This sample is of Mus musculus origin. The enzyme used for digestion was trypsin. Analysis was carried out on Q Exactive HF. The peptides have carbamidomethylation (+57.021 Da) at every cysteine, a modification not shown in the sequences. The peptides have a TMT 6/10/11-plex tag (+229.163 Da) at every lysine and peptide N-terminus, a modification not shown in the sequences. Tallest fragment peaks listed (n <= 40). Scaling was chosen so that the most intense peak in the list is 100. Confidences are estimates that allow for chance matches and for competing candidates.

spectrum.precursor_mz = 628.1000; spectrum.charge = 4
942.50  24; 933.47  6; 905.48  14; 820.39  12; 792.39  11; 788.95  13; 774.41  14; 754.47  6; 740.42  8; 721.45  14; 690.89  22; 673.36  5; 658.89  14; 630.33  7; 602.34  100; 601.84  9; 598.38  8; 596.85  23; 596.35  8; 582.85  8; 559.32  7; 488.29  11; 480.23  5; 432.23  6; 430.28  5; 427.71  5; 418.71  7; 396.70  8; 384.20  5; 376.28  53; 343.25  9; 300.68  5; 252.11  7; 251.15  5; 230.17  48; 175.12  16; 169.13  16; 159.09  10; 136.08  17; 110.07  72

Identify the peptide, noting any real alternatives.
* SDKWIDIHNPATNEVVGR (very high, 99%)

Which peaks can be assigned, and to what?
imm. H at 110.07, imm. W at 159.09, y1 at 175.12, tag ion at 230.17, IH internal at 251.15, HN internal at 252.11, y4 at 430.28, b2 at 432.23, b4^2+ at 488.29, y5 at 559.32, b6^2+ at 602.34, b7^2+ at 658.89, y6 at 673.36, y7 at 774.41, y9 at 942.50

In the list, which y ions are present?
y1, y4, y5, y6, y7 and y9.